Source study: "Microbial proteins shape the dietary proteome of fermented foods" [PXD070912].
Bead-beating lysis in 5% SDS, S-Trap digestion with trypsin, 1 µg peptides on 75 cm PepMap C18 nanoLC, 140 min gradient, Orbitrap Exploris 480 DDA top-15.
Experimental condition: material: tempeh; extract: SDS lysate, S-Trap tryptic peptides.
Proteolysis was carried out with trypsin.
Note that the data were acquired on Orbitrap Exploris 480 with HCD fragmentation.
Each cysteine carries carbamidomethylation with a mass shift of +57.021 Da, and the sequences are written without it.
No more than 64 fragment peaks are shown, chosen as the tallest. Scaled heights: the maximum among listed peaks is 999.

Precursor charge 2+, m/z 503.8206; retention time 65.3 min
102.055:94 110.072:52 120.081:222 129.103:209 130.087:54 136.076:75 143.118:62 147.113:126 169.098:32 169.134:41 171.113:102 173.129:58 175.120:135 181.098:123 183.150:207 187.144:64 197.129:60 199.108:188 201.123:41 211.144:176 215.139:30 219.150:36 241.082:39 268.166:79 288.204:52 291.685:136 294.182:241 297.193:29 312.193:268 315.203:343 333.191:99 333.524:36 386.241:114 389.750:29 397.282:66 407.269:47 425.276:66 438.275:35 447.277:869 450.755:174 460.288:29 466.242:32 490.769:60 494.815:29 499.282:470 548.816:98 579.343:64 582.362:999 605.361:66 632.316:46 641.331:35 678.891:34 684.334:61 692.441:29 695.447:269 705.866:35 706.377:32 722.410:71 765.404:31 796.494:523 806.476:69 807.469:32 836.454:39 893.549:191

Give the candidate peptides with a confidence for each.
LPTLPVAPAK
Match probability: 0.99

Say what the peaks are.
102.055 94 ?
110.072 52 ?
120.081 222 ?
129.103 209 y1-H2O
130.087 54 y1-NH3
136.076 75 ?
143.118 62 int(VA-CO)
147.113 126 y1
169.098 32 int(AP)
169.134 41 int(PV-CO)
171.113 102 int(VA)
173.129 58 ?
175.120 135 ?
181.098 123 int(PT-H2O)
183.150 207 a2
187.144 64 int(TL-CO)
197.129 60 int(PV)
199.108 188 int(PT)
201.123 41 y2-NH3
211.144 176 b2
215.139 30 int(TL)
219.150 36 ?
241.082 39 ?
268.166 79 int(PVA)
288.204 52 ?
291.685 136 y6(2+)
294.182 241 b3-H2O
297.193 29 y3-H2O
312.193 268 b3
315.203 343 y3
333.191 99 ?
333.524 36 ?
386.241 114 y4
389.750 29 ?
397.282 66 a4
407.269 47 b4-H2O
425.276 66 b4
438.275 35 y9-H2O(2+)
447.277 869 y9(2+)
450.755 174 ?
460.288 29 ?
466.242 32 ?
490.769 60 ?
494.815 29 prec-H2O(2+)
499.282 470 ?
548.816 98 ?
579.343 64 ?
582.362 999 y6
605.361 66 ?
632.316 46 ?
641.331 35 ?
678.891 34 ?
684.334 61 ?
692.441 29 b7
695.447 269 y7
705.866 35 ?
706.377 32 ?
722.410 71 ?
765.404 31 ?
796.494 523 y8
806.476 69 ?
807.469 32 ?
836.454 39 ?
893.549 191 y9

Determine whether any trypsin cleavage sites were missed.
No missed cleavages.

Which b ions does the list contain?
b2, b3, b4 and b7.